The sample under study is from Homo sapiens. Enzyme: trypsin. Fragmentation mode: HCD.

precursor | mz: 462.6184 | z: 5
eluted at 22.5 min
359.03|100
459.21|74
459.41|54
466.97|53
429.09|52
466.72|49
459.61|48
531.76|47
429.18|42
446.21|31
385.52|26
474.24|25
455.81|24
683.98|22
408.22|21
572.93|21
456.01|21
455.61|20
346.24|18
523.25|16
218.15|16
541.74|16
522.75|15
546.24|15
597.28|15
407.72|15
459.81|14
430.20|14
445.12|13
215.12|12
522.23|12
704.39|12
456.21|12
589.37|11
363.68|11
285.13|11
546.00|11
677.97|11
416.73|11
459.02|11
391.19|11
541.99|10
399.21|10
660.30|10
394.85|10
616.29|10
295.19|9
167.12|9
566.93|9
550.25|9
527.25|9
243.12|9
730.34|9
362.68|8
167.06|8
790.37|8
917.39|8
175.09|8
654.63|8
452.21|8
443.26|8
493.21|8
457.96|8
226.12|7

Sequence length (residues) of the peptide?
19 amino acid residues.

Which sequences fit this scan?
* KMADFHKEEMDDQDKDKAK, firm, 99%

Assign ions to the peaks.
m/z 218.15: y2
m/z 346.24: y3
m/z 589.37: y5
m/z 295.19: y5++
m/z 704.39: y6
m/z 416.73: y7++
m/z 474.24: y8++
m/z 531.76: y9++
m/z 597.28: y10++
m/z 790.37: y13++
m/z 527.25: y13+++
m/z 572.93: y14+++
m/z 660.30: y16+++
m/z 683.98: y17+++
m/z 446.21: b4
m/z 730.34: b6
m/z 493.21: b12+++
m/z 443.26: y4-H2O
m/z 407.72: y7-H2O++
m/z 408.22: y7-NH3++
m/z 522.75: y9-H2O++
m/z 523.25: y9-NH3++
m/z 243.12: b2-NH3
m/z 429.18: b4-NH3
m/z 550.25: b9-NH3++
m/z 459.02: precursor-H2O^5
m/z 459.21: precursor-NH3^5
m/z 285.13: int FH
m/z 459.41: precursor-NH3^5 isotope
m/z 459.61: precursor-NH3^5 2nd isotope
m/z 459.81: precursor-NH3^5 3rd isotope

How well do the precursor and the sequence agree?
The theoretical value, m/z 462.6166, yields a relative error of +4.0 ppm.

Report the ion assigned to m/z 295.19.
The signal at m/z 295.19 corresponds to y5++, namely the last 5 residues (KDKAK), charge 2+.

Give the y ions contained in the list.
y2, y3, y5, y6, y7, y8, y9, y10, y13, y14, y16 and y17.

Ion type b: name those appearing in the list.
b4, b6 and b12.